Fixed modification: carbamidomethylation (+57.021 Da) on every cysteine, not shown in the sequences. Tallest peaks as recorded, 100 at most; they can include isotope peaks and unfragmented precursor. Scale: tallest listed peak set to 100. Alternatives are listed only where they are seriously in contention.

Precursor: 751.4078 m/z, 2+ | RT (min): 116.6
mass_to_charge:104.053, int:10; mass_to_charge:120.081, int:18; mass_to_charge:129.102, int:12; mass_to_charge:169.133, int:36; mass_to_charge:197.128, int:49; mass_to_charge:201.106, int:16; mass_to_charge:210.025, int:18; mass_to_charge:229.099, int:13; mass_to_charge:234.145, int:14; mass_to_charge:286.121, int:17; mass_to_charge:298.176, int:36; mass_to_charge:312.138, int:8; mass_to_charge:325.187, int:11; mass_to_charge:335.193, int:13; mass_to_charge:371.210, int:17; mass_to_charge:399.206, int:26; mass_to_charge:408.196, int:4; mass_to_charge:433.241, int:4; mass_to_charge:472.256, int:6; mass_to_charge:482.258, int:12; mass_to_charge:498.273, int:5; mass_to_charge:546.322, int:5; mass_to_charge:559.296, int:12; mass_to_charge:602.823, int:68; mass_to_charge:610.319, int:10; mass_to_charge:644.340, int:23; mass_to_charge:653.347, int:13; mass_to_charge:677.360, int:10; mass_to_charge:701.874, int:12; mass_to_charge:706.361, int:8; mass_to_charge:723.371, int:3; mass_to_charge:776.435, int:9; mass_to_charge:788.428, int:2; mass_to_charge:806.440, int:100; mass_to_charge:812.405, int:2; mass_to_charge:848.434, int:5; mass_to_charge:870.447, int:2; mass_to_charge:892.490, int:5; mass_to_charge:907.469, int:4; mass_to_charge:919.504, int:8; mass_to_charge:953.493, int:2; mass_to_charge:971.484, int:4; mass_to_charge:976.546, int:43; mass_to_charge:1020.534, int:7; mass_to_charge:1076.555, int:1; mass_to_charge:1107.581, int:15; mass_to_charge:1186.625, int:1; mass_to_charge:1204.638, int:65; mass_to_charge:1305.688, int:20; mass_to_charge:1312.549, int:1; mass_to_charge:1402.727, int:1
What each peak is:
806.440  y7
602.823  y11^2
1204.638  y11
197.128  b2
976.546  y9
298.176  b3
169.133  a2
399.206  int PMGL
644.340  y12-18^2
1305.688  y12
120.081  imm. F
286.121  int PMG
201.106  int PM-28
1107.581  y10
234.145  y2
229.099  int PM
653.347  y12^2
335.193  y3
129.102  y1-18
701.874  y13^2
482.258  y4
325.187  int PVQ
610.319  y5
104.053  imm. M
472.256  int PVQF
892.490  b9
788.428  y7-18
1402.727  y13
1186.625  y11-18
Best candidate: VPTPMGLPVQFTSK
How sure: almost certain
Formula: C69H112N16O19S
Mass error: +0.0 ppm
Taxon: Caenorhabditis elegans

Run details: Sample organism: Caenorhabditis elegans. Recorded for this sample: material: whole worms; extract: tryptic digest of worm lysate. Peptides were produced with trypsin as the protease. The data come from Q Exactive.